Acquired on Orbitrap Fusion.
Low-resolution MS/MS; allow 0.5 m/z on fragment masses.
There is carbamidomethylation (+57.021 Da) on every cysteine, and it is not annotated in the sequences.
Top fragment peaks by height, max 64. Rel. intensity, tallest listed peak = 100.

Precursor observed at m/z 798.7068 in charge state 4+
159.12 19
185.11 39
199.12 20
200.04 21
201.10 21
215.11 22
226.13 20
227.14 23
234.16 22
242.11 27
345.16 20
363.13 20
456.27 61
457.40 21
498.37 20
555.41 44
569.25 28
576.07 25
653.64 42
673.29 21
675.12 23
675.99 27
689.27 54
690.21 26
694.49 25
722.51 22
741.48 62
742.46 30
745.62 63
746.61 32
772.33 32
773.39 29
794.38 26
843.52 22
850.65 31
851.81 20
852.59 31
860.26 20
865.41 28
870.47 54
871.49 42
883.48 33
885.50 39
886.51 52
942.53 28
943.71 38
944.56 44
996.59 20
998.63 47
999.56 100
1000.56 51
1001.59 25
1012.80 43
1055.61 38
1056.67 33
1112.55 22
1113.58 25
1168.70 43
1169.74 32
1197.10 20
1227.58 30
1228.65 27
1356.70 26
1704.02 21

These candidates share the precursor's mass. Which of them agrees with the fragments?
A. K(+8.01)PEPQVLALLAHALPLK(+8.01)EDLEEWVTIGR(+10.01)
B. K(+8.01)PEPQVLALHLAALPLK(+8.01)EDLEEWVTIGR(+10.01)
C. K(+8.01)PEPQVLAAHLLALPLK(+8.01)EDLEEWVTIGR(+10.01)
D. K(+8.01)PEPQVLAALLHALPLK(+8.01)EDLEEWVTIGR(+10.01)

Selected: D, K(+8.01)PEPQVLAALLHALPLK(+8.01)EDLEEWVTIGR(+10.01). Matching the b and y ions to the spectrum gives 27 for A, 24 for B, 27 for C and 29 for D.

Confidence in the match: 0.99
Interpreted peaks: 185.11 -> y1 | 242.11 -> y2 | 456.27 -> y4 | 555.41 -> y5 | 741.48 -> y6 | 870.47 -> y7 | 999.56 -> y8 | 1112.55 -> y9 | 1227.58 -> y10 | 1356.70 -> y11 | 1012.80 -> y17++ | 1197.10 -> y21++ | 234.16 -> b2 | 363.13 -> b3 | 942.53 -> b9 | 1055.61 -> b10 | 1168.70 -> b11 | 653.64 -> b12++ | 689.27 -> b13++ | 745.62 -> b14++ | 850.65 -> b16++ | 345.16 -> b3-H2O | 843.52 -> a8 or y14-NH3++ | 159.12 -> Imm-W | 457.40 -> y4 isotope | 742.46 -> y6 isotope | 1000.56 -> y8 isotope | 1056.67 -> b10 isotope | 1169.74 -> b11 isotope | 1228.65 -> y10 isotope